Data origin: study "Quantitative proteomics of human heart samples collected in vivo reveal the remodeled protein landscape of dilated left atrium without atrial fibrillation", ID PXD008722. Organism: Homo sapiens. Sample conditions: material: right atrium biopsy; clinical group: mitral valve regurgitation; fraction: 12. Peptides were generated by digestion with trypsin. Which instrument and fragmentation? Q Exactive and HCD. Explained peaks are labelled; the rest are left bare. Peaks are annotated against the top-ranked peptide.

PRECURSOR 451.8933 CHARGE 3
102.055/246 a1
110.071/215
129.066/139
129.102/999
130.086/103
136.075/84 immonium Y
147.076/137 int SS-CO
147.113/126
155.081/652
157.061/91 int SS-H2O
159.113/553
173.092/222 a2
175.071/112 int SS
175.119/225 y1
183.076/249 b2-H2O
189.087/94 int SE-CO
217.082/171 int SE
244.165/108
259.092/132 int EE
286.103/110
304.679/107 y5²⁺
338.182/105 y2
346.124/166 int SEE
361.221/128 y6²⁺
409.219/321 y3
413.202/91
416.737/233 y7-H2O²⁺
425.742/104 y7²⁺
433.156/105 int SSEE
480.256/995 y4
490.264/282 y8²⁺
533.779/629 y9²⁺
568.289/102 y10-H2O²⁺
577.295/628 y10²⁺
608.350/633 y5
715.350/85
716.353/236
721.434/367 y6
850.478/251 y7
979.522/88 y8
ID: EASSEELKAAYR
Estimated confidence: 0.99
Elemental formula: C57H92N16O22
Monoisotopic mass: 1352.6572 Da
Error: +0.6 ppm
Intensity explained: 67%
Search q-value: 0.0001
Protein match: DnaJ homolog subfamily C member 11 (DNAJC11, Q9NVH1)
Position in protein: 24-35
Species: Homo sapiens
Observed mass: 1352.658 Da
Order taken from the database: E1-A2